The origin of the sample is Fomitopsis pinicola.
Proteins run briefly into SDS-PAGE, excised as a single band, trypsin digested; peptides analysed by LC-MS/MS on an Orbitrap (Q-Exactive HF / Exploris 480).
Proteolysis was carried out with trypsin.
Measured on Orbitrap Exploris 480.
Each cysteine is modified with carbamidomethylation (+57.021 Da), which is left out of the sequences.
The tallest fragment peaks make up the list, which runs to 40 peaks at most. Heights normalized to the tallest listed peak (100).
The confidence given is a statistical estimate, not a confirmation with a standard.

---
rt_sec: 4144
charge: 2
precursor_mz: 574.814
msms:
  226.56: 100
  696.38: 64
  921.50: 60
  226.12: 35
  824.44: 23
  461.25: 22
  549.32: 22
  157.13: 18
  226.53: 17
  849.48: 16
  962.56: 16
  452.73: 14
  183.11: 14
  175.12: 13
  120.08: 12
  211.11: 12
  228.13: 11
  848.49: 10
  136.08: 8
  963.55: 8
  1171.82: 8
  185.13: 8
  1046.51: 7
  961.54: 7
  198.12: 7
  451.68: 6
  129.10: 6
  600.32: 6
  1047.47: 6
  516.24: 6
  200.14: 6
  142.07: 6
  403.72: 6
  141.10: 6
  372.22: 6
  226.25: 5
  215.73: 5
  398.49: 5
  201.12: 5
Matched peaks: 120.08 is F immonium; 175.12 is y1+; 198.12 is int(PQ-CO); 200.14 is a2+; 211.11 is b2-NH3+; 226.12 is int(PQ); 228.13 is b2+; 452.73 is y8-NH3++; 461.25 is y8++; 549.32 is y5+; 600.32 is b5+; 696.38 is y6+; 824.44 is y7+; 921.50 is y8+
Possible identities: {"LNPQFGGLFR": "99%"}
Monoisotopic mass: 1147.6138 Da | Cleavages seen: 5 of 9 | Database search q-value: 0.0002 | Measured neutral mass: 1147.613 Da | Order not fixed by the main ion series: L1-N2, G6-F9